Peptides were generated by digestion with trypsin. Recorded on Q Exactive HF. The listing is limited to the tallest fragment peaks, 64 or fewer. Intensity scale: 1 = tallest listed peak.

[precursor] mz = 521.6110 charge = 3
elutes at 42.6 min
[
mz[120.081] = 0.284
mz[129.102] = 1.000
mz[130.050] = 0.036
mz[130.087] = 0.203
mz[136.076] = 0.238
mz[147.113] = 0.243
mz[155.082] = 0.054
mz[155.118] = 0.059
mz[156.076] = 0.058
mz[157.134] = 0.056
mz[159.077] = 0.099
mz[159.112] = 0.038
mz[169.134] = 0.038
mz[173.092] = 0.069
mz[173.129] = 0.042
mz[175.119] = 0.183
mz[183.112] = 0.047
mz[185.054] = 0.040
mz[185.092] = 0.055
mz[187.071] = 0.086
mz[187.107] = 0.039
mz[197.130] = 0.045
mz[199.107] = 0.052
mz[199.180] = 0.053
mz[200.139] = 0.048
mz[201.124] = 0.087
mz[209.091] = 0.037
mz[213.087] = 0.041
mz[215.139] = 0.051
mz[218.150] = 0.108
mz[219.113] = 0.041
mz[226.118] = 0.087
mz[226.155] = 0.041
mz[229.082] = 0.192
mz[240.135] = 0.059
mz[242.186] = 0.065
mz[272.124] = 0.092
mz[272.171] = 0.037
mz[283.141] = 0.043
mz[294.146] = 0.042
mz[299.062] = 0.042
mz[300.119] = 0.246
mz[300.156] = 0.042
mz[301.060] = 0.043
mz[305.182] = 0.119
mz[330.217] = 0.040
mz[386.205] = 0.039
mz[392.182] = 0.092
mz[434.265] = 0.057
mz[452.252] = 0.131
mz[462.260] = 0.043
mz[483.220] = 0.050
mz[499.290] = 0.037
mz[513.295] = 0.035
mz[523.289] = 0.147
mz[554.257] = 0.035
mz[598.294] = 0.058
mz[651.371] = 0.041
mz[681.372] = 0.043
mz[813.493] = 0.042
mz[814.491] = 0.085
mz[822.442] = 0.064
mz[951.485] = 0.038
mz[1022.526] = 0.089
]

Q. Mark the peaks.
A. imm. F = 120.081, y1-H2O+ = 129.102, y1-NH3+ = 130.087, y1+ = 147.113, y2-H2O+ = 200.139, y2-NH3+ = 201.124, y2+ = 218.150, b2+ = 229.082, a3+ = 272.124, b3+ = 300.119, int. DAL = 300.156, y3+ = 305.182, int. KAEG = 386.205, y4+ = 452.252, y5+ = 523.289, y8+ = 822.442, y9+ = 951.485, y10+ = 1022.526

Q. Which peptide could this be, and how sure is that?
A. [Acetyl]-ADALKAEGNKAFSAK
Conf.: 0.99